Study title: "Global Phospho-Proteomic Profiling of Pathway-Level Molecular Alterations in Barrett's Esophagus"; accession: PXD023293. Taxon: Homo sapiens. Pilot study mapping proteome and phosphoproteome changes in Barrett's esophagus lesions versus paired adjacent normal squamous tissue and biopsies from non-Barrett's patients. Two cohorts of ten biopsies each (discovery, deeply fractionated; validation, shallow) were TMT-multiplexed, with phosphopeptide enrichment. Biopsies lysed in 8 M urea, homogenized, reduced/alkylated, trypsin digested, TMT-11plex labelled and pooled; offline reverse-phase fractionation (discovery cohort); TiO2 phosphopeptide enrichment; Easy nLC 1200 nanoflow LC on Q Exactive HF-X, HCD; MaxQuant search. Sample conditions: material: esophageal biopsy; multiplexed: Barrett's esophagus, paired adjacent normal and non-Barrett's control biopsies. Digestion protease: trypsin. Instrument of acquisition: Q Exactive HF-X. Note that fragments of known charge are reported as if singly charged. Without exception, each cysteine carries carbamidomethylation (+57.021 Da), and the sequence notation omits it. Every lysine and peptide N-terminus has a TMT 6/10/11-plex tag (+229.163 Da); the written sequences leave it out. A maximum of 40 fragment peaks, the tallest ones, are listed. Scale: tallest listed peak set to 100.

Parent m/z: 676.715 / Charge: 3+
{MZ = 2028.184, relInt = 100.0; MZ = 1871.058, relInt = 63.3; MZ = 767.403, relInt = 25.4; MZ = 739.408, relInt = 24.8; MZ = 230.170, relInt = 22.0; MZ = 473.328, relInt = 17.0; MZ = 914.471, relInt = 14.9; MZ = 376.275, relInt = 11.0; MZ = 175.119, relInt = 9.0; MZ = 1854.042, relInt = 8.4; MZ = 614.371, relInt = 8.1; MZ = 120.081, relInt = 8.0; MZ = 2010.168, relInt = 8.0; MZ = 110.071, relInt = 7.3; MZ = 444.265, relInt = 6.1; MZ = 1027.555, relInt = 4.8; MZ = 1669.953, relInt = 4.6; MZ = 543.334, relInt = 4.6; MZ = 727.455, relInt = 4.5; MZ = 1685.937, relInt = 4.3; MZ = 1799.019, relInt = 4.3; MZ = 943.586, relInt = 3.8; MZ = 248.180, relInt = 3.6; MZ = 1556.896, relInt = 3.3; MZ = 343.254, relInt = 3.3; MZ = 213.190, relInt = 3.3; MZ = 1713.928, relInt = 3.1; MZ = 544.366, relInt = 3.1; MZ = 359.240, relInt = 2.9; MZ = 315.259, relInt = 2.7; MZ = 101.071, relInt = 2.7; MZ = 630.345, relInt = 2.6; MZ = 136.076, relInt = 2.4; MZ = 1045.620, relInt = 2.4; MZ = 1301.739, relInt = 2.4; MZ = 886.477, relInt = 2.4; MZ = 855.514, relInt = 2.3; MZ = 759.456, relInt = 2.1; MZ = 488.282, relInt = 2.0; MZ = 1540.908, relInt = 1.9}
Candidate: VDWHFLLESQAPK (99%)
Theoretical neutral mass: 2027.1246 Da; Share of listed intensity explained: 37%; Bond coverage: 9 of 12; Taxon: Homo sapiens; Measured neutral mass: 2027.123 Da; Stretches of unproven order: V1-D2, L7-E8, S9-Q10
What each peak is:
  101.07 Imm-Q
  110.07 Imm-H
  120.08 Imm-F
  230.17 tag ion
  376.28 y1
  444.27 b2
  473.33 y2
  544.37 y3
  630.35 b3
  739.41 a4
  759.46 y5
  767.40 b4
  886.48 a5
  914.47 b5
  1027.56 b6